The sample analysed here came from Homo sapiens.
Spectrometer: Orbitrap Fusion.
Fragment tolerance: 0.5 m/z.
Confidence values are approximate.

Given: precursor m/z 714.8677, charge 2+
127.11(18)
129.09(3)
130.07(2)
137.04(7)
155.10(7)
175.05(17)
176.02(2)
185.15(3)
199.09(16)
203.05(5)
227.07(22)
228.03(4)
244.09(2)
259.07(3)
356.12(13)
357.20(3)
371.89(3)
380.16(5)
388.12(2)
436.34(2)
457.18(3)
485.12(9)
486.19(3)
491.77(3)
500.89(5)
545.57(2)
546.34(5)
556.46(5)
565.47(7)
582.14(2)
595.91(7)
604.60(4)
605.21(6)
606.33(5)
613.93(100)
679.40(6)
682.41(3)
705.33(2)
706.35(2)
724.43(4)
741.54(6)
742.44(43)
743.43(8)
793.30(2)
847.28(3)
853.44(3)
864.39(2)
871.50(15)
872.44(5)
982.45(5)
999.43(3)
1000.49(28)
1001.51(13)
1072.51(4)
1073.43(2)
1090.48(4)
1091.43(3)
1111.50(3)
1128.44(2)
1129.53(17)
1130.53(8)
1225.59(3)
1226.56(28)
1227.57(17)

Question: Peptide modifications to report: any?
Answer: Yes. The peptide carries the following: a heavy SILAC label on R9 and a heavy SILAC label on K13.

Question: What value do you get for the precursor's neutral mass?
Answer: The neutral mass is 1427.721 Da, from (m/z − 1.00728) × 2.

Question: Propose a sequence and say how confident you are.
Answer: AMPEEEPVR(+10)GPAK(+8), 99%

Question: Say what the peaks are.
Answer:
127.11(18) [unknown]
129.09(3) [unknown]
130.07(2) [unknown]
137.04(7) [y1-H2O]
155.10(7) [y1]
175.05(17) [a2]
176.02(2) [unknown]
185.15(3) [b2-H2O]
199.09(16) [unknown]
203.05(5) [b2]
227.07(22) [unknown]
228.03(4) [unknown]
244.09(2) [unknown]
259.07(3) [unknown]
356.12(13) [unknown]
357.20(3) [unknown]
371.89(3) [y7^2+]
380.16(5) [y4]
388.12(2) [unknown]
436.34(2) [y8^2+]
457.18(3) [unknown]
485.12(9) [unknown]
486.19(3) [unknown]
491.77(3) [unknown]
500.89(5) [y9^2+]
545.57(2) [unknown]
546.34(5) [y5]
556.46(5) [unknown]
565.47(7) [unknown]
582.14(2) [unknown]
595.91(7) [unknown]
604.60(4) [unknown]
605.21(6) [unknown]
606.33(5) [unknown]
613.93(100) [y11^2+]
679.40(6) [y12^2+]
682.41(3) [unknown]
705.33(2) [unknown]
706.35(2) [unknown]
724.43(4) [y7-H2O]
741.54(6) [unknown]
742.44(43) [y7]
743.43(8) [y7 isotope]
793.30(2) [unknown]
847.28(3) [unknown]
853.44(3) [y8-H2O]
864.39(2) [unknown]
871.50(15) [y8]
872.44(5) [y8 isotope]
982.45(5) [y9-H2O]
999.43(3) [unknown]
1000.49(28) [y9]
1001.51(13) [y9 isotope]
1072.51(4) [unknown]
1073.43(2) [unknown]
1090.48(4) [unknown]
1091.43(3) [unknown]
1111.50(3) [y10-H2O]
1128.44(2) [unknown]
1129.53(17) [y10]
1130.53(8) [y10 isotope]
1225.59(3) [unknown]
1226.56(28) [y11]
1227.57(17) [y11 isotope]

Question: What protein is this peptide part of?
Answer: Probable ATP-dependent RNA helicase DDX27 (DDX27, Q96GQ7), residues 695 to 707.

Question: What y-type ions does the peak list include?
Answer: y1, y4, y5, y7, y8, y9, y10, y11 and y12.

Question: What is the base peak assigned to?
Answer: m/z 613.93 corresponds to y11^2+, i.e. the last 11 residues (PEEEPVRGPAK), charge 2+.